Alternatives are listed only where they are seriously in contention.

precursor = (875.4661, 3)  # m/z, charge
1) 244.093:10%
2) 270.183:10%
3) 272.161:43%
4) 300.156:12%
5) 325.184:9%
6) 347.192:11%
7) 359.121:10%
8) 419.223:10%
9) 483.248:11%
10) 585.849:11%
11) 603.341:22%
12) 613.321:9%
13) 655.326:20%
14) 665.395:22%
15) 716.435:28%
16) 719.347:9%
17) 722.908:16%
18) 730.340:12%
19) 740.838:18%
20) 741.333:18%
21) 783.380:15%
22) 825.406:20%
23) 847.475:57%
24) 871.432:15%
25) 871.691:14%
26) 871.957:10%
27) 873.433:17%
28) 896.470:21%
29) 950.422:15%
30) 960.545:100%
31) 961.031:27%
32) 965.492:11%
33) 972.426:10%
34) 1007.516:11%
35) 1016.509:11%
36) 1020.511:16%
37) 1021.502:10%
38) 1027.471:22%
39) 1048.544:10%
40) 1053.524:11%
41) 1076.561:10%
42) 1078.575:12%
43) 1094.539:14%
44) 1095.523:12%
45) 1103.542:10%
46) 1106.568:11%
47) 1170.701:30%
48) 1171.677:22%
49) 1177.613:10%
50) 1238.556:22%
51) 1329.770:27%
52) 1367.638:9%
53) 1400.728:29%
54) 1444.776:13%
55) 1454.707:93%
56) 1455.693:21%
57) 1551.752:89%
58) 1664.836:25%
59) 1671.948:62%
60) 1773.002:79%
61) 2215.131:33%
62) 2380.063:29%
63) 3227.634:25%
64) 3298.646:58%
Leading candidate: [Gln->pyro-Glu]-QVGHHIGALSIQDDPLLMLALNSAK
Confidence: 90%
Error: -1.0 ppm; Share of listed intensity explained: 44%; Bond coverage: 11 of 24; Organism: Danio rerio; Neutral mass: 2623.376 Da; Order not shown by the fragments: Q1-I6, G7-A8, S10-Q12, A20-L21, N22-K25
Peak labels: 244.093 = int(QD), 272.161 = int(ALS), 359.121 = int(QDD), 419.223 = y4, 483.248 = b10-18^2, 585.849 = y11^2, 603.341 = y6, 655.326 = b6, 716.435 = y7, 719.347 = b14-17^2, 783.380 = b8, 847.475 = y8, 896.470 = b9, 960.545 = y9, 965.492 = b10-18, 1078.575 = b11-18, 1170.701 = y11, 1400.728 = y13, 1454.707 = b14, 1551.752 = b15, 1664.836 = b16

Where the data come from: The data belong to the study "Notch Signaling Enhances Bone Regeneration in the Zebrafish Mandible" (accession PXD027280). Taxon: Danio rerio. The sample: material: regenerating mandible tissue. Enzyme: trypsin. The data come from Q Exactive HF. These are deconvoluted peaks, so an ion of higher charge, the precursor included, can appear at its 1+ m/z.